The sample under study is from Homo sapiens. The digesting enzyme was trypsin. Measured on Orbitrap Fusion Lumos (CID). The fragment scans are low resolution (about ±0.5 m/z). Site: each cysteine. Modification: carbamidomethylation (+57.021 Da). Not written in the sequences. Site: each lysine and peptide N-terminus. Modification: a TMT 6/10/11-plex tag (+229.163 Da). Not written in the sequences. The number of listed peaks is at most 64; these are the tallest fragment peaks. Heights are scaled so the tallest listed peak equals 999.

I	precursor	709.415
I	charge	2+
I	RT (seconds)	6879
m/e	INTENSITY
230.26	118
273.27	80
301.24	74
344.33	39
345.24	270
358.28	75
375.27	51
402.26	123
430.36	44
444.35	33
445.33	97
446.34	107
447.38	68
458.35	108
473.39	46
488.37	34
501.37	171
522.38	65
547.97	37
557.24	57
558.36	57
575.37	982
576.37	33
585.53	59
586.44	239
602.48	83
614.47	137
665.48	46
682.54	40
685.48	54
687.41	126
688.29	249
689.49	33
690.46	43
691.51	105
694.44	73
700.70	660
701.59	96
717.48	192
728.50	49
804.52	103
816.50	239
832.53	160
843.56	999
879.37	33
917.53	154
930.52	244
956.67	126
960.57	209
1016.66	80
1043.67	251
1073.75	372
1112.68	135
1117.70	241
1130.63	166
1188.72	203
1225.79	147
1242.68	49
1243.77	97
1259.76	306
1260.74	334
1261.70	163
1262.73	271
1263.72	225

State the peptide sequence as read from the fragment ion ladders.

The precursor's neutral mass is 1416.815 Da, given m/z 709.415 and charge 2+.

Take water plus a proton (19.018) as the start and read the y series from the C-terminus:
y 375.27: +356.25 = an open gap
y 575.37: +200.10 = maybe A + E, or L/I + S, or T + V; order not shown
y 690.46: +115.09 = D
y 804.52: +114.06 = N
y 917.53: +113.01 = L/I
y 1016.66: +99.13 = V
y 1117.70: +101.04 = T
Last y ion to whole peptide (MH+): 300.12 = A with the terminal +229.16

b-ion ladder, read starting at the N-terminus, from a single proton (1.007):
b1 301.24: +300.23 = A with the terminal +229.16
b2 402.26: +101.02 = T
b3 501.37: +99.11 = V
b4 614.47: +113.10 = L/I
b5 728.50: +114.03 = N
b6 843.56: +115.06 = D
b7 956.67: +113.11 = L/I
b8 1043.67: +87.00 = S
b9 1130.63: +86.96 = S
b10 1243.77: +113.14 = L/I
Beyond the last b ion, up to the whole peptide (MH+, less water): 156.04 = R

The peptide comes out as ATVLNDLSSLR, calculated mass 1416.814 Da. Caveat: nothing in these steps tells L from I.

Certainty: 99%
Annotated peaks:
- y3+, 375.27
- y5+, 575.37
- y6+, 690.46
- y7+, 804.52
- y8+, 917.53
- y9+, 1016.66
- y10+, 1117.70
- b1+, 301.24
- b2+, 402.26
- b3+, 501.37
- b4+, 614.47
- b5+, 728.50
- b6+, 843.56
- b7+, 956.67
- b8+, 1043.67
- b9+, 1130.63
- b10+, 1243.77
- y3-NH3+, 358.28
- y4-H2O+, 444.35
- y4-NH3+, 445.33
- y5-NH3+, 558.36
- b9-H2O+, 1112.68
- b10-H2O+, 1225.79
- a1+, 273.27
- a3+, 473.39
- a4+, 586.44
- prec-H2O++, 700.70
- y5+ M+1, 576.37